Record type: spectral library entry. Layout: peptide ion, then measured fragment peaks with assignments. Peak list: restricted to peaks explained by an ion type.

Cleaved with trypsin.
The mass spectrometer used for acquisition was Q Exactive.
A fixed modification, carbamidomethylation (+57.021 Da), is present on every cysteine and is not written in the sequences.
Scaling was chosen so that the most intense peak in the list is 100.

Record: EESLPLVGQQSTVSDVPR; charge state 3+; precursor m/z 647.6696
{173.129, 18} "int SL-CO"
{175.119, 22} "y1"
{183.149, 61} "int LP-CO"
{185.165, 37} "int LV-CO"
{186.088, 37} "int GQ"
{201.124, 12} "int SL"
{211.144, 80} "int LP"
{213.160, 37} "int LV"
{231.098, 27} "a2"
{241.082, 30} "b2-H2O"
{255.145, 40} "y2-NH3"
{259.093, 24} "b2"
{272.172, 58} "y2"
{310.213, 30} "int PLV"
{328.114, 50} "b3-H2O"
{346.125, 33} "b3"
{371.240, 83} "y3"
{441.199, 26} "b4-H2O"
{486.268, 30} "y4"
{495.294, 10} "int PLVGQ"
{573.299, 100} "y5"
{623.352, 14} "int PLVGQQ"
{651.335, 12} "b6-H2O"
{669.349, 13} "b6"
{672.367, 67} "y6"
{741.897, 12} "y14++"
{773.415, 59} "y7"
{860.447, 84} "y8"
{971.480, 14} "y9-NH3"
{988.507, 39} "y9"
{1173.589, 41} "y11"
{1272.653, 20} "y12"
Confidence: 99%

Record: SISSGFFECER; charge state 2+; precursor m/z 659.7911
{120.081, 17} "imm. F"
{133.043, 5} "imm. C(cam)"
{173.129, 100} "a2"
{175.119, 18} "y1"
{201.124, 27} "b2"
{270.145, 6} "b3-H2O"
{288.156, 6} "b3"
{447.167, 5} "y3-NH3"
{464.194, 7} "y3"
{593.236, 10} "y4"
{740.303, 30} "y5"
{887.372, 10} "y6"
{944.394, 15} "y7"
{1031.426, 21} "y8"
{1100.453, 5} "y9-H2O"
{1118.455, 49} "y9"
Confidence: 99%

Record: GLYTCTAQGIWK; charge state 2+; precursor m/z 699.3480
{129.102, 9} "y1-H2O"
{130.086, 5} "y1-NH3"
{136.076, 100} "imm. Y"
{143.118, 21} "a2"
{147.113, 10} "y1"
{159.092, 11} "imm. W"
{171.113, 11} "b2"
{234.091, 7} "int TC-CO"
{237.124, 11} "int YT-CO"
{257.125, 3} "int AQG"
{262.086, 9} "int TC"
{265.118, 9} "int YT"
{299.172, 4} "int QGI"
{316.166, 6} "b3-H2O"
{333.193, 26} "y2"
{334.177, 8} "b3"
{435.226, 4} "b4"
{485.250, 4} "int QGIW"
{503.298, 17} "y4"
{614.336, 6} "y5-NH3"
{631.357, 7} "y5"
{702.394, 12} "y6"
{803.440, 11} "y7"
{963.474, 20} "y8"
{1064.521, 18} "y9"
{1227.587, 5} "y10"
Confidence: 99%

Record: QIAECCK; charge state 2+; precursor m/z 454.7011
{129.102, 24} "y1-H2O"
{130.086, 5} "y1-NH3"
{133.043, 16} "imm. C(cam)"
{147.113, 19} "y1"
{173.092, 9} "int AE-CO"
{201.087, 16} "int AE"
{214.155, 26} "a2"
{224.140, 11} "b2-H2O"
{225.123, 11} "b2-NH3"
{242.151, 5} "b2"
{289.133, 9} "y2-H2O"
{295.177, 8} "b3-H2O"
{307.143, 49} "y2"
{321.069, 11} "int CC"
{361.119, 5} "int AEC"
{424.219, 11} "b4-H2O"
{445.696, 33} "precursor-H2O++"
{449.163, 5} "y3-H2O"
{450.148, 6} "y3-NH3"
{467.174, 54} "y3"
{578.205, 21} "y4-H2O"
{596.217, 28} "y4"
{667.253, 100} "y5"
Confidence: 99%

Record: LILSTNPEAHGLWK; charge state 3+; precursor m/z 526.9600
{129.102, 9} "y1-H2O"
{130.086, 6} "y1-NH3"
{147.113, 11} "y1"
{159.092, 8} "imm. W"
{171.076, 7} "int ST-H2O"
{173.129, 9} "int LS-CO"
{183.113, 4} "int LS-H2O"
{188.103, 3} "int TN-CO"
{189.087, 5} "int ST"
{198.087, 4} "int TN-H2O"
{199.181, 100} "a2"
{201.124, 9} "int LS"
{216.098, 8} "int TN"
{227.103, 5} "int PE"
{227.176, 36} "b2"
{298.140, 3} "int PEA"
{316.165, 3} "y2-NH3"
{333.192, 11} "y2"
{435.200, 5} "int PEAH"
{469.248, 25} "y8++"
{492.221, 4} "int PEAHG"
{503.298, 14} "y4"
{576.796, 4} "y10++"
{605.305, 14} "int PEAHGL"
{620.312, 6} "y11++"
{640.355, 9} "y5"
{676.854, 5} "y12++"
{711.394, 13} "y6"
{840.437, 8} "y7"
{919.482, 4} "y8-H2O"
{937.490, 69} "y8"
{1051.531, 9} "y9"
{1152.586, 5} "y10"
{1239.612, 5} "y11"
Confidence: 99%